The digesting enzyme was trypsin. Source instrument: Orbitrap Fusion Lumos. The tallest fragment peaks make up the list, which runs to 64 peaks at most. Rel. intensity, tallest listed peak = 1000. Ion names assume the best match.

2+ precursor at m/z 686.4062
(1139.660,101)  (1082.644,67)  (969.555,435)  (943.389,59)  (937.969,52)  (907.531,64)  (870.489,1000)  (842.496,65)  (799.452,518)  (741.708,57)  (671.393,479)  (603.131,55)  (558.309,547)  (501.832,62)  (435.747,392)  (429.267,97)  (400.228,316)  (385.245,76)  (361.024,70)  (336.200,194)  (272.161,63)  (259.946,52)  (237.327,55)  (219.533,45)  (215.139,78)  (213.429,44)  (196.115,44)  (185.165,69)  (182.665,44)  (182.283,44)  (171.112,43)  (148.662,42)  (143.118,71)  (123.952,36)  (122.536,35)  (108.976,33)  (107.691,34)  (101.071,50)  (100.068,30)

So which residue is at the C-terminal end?
Threonine, T.

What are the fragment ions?
immonium Q = 101.071; int AV-CO = 143.118; int AV = 171.112; y2-H2O = 215.139; y3-H2O = 272.161; y4-H2O = 385.245; b2 = 429.267; b3 = 558.309; b4 = 671.393; b5 = 799.452; a6 = 842.496; b6 = 870.489; b7 = 969.555; b8 = 1082.644; b9 = 1139.660

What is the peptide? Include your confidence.
(+229.16)-AQELQAVLGLT
Reliability: 99%

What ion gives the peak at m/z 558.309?
The peak at m/z 558.309 is b3: the first 3 residues (AQE), charge 1+.

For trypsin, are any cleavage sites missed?
None present.